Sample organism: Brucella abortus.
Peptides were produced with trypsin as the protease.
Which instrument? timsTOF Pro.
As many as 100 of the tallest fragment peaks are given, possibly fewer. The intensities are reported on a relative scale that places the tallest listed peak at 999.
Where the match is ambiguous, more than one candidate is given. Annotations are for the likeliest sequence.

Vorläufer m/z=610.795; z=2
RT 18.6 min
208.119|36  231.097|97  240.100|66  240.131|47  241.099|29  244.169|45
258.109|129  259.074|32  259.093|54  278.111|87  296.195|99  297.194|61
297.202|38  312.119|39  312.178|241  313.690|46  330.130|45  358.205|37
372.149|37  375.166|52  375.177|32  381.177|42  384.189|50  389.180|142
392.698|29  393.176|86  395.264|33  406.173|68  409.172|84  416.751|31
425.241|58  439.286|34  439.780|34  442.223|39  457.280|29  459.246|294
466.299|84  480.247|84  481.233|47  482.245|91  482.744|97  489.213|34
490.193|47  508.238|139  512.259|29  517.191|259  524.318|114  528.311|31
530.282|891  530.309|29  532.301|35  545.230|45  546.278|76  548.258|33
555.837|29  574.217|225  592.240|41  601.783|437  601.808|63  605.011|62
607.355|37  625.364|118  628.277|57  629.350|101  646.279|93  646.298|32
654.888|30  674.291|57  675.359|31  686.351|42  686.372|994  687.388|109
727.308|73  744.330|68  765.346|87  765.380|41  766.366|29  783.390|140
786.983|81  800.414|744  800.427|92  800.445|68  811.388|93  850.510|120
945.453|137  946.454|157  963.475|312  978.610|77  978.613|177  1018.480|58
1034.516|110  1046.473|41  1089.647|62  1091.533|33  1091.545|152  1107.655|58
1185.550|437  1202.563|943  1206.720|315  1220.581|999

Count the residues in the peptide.
It has 11 residues.

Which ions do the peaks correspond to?
312.178 y(2), 459.246 y(3), 530.282 y(4), 629.350 y(5), 686.372 y(6), 800.414 y(7), 963.475 y(8), 482.245 y(8)++, 1034.516 y(9), 1091.533 y(10), 546.278 y(10)++, 258.109 b(3), 592.240 b(6), 1046.473 b(10), 442.223 y(3)-NH3, 783.390 y(7)-NH3, 946.454 y(8)-NH3, 240.100 b(3)-H2O, 574.217 b(6)-H2O, 744.330 b(8)-H2O, 1018.480 a(10), 601.783 precursor-H2O++, 1220.581 precursor, 278.111 internal-YN, 406.173 internal-GAYN, 482.744 y(8)++ iso1

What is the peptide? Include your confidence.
{"EGAYNGVAFHR": "very strong, 99%"}
Probably co-isolated: EEAPVVVEKPKPAVNPK/3 at m/z 611.02, with 259.093 b(2), 330.130 b(3), 457.280 y(4), 528.311 y(5), 625.364 y(6), 850.510 y(8), 978.610 y(9), 1107.655 y(10), 1206.720 y(11)